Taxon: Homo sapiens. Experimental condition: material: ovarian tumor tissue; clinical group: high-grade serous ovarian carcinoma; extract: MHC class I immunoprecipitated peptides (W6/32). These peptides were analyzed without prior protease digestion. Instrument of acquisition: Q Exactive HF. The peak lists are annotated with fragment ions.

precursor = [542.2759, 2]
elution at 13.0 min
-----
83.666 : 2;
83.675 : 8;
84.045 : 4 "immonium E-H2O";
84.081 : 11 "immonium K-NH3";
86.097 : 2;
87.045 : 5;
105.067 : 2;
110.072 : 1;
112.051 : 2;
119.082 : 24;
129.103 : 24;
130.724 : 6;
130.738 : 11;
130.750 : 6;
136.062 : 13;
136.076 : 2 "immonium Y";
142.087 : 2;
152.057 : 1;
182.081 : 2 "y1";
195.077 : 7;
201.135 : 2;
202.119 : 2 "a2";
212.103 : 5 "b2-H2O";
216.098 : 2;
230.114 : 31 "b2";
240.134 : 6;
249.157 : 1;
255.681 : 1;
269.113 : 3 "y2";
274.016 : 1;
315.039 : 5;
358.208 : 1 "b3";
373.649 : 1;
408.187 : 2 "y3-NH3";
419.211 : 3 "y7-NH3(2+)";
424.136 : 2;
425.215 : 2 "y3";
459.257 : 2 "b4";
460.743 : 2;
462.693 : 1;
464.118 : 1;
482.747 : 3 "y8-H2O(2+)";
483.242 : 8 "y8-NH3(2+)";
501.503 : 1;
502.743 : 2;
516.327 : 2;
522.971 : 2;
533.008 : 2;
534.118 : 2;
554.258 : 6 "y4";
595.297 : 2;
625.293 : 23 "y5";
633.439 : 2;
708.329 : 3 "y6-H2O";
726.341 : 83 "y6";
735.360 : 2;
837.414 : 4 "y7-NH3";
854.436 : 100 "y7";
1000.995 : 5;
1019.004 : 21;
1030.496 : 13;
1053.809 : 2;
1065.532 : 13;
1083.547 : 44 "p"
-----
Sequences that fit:
  TQKTAERSY	very high, 99%
Monoisotopic mass: 1082.5356 Da
Error: +1.5 ppm
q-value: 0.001
Source protein: Exocyst complex component 7 (EXOC7, Q9UPT5)
Order not fixed by the main ion series: T1-Q2